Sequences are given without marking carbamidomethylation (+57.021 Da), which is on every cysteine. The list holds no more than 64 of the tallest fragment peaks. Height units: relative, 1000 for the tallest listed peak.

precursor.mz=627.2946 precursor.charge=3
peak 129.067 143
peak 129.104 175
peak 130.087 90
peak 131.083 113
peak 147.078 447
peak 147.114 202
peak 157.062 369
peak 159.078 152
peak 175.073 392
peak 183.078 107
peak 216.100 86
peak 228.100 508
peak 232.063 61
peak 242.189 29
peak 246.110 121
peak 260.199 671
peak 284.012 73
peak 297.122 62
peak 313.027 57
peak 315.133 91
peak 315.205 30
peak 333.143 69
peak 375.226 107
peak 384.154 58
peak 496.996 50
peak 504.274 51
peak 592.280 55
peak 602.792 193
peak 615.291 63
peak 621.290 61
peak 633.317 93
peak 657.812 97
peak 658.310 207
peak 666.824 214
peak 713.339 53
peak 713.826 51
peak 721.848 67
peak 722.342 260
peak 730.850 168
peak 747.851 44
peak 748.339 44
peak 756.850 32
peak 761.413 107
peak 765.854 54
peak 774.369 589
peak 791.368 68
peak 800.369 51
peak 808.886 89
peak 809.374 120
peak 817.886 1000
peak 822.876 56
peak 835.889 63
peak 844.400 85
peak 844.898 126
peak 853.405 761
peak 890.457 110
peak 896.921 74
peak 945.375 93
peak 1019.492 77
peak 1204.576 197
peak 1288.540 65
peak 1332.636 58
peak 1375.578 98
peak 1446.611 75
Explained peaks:
817.886 → y14++
853.405 → y15++
260.199 → y2+
774.369 → y13++
228.100 → b3-H2O+
147.078 → a2+
175.073 → b2+
157.062 → b2-H2O+
722.342 → y12-NH3++
666.824 → y11++
658.310 → y11-NH3++
147.114 → y1+
1204.576 → y10+
602.792 → y10++
129.104 → y1-H2O+
730.850 → y12++
159.078 → internal-SA
844.898 → y15-NH3++
246.110 → b3+
809.374 → y14-NH3++
131.083 → internal-SA-CO
890.457 → y7+
761.413 → y6+
375.226 → y3+
657.812 → y11-H2O++
633.317 → y5+
315.133 → b4-H2O+
130.087 → y1-NH3+
808.886 → y14-H2O++
216.100 → internal-SQ
844.400 → y15-H2O++
1019.492 → y8+
896.921 → y16++
333.143 → b4+
721.848 → y12-H2O++
621.290 → p-H2O+++
1332.636 → y11+
765.854 → y13-NH3++
504.274 → y4+
242.189 → y2-H2O+
First choice: SSASSQQGQEEKEEDLK - 0.99
Calculated mass: 1878.8443 Da | Bonds covered: 15 of 16 | Measured neutral mass: 1878.862 Da

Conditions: The sample was sourced from Homo sapiens. These are HCD spectra.